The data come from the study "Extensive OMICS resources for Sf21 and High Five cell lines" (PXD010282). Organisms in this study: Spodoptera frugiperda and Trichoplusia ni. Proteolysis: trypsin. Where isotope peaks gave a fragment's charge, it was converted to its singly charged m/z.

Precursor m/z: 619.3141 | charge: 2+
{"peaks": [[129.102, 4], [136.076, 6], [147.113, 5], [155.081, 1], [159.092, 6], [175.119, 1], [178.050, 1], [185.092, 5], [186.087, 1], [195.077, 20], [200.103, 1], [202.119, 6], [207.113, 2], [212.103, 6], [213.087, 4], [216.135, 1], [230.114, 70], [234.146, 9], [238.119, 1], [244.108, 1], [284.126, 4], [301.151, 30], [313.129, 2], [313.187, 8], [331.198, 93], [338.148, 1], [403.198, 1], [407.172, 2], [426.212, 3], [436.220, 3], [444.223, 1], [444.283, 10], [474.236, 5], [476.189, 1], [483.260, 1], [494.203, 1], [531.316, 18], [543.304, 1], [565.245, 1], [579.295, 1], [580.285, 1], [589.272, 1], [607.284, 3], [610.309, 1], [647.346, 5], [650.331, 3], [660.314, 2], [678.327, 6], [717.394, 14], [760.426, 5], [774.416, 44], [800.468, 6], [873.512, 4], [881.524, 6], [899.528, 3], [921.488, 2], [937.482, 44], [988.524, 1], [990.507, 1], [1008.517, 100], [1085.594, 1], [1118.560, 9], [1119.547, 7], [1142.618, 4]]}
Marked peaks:
m/z 147.113: y(1) +K
m/z 234.146: y(2) +S
m/z 331.198: y(3) +P
m/z 444.283: y(4) +L
m/z 531.316: y(5) +S
m/z 717.394: y(6) +W
m/z 774.416: y(7) +G
m/z 937.482: y(8) +Y
m/z 1008.517: y(9) +A
m/z 230.114: b(2) +TQ
m/z 301.151: b(3) +A
m/z 129.102: y(1)-H2O
m/z 216.135: y(2)-H2O
m/z 313.187: y(3)-H2O
m/z 990.507: y(9)-H2O
m/z 1118.560: y(10)-H2O
m/z 1119.547: y(10)-NH3
m/z 212.103: b(2)-H2O
m/z 213.087: b(2)-NH3
m/z 284.126: b(3)-NH3
m/z 202.119: a(2)
m/z 610.309: parent-H2O 2+
m/z 185.092: int PS
m/z 200.103: int QA
m/z 244.108: int GW
m/z 407.172: int YGW
m/z 444.223: int GWSL
m/z 494.203: int YGWS
m/z 136.076: imm(Y)
m/z 159.092: imm(W)
Candidate peptides:
#1 TQAYGWSLPSK [99%]
PTMs: none
Formula: C57H84N14O17
Calculated monoisotopic mass: 1236.6139 Da
Bond coverage: 9 of 10
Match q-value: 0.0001
Order not shown by the fragments: T1-Q2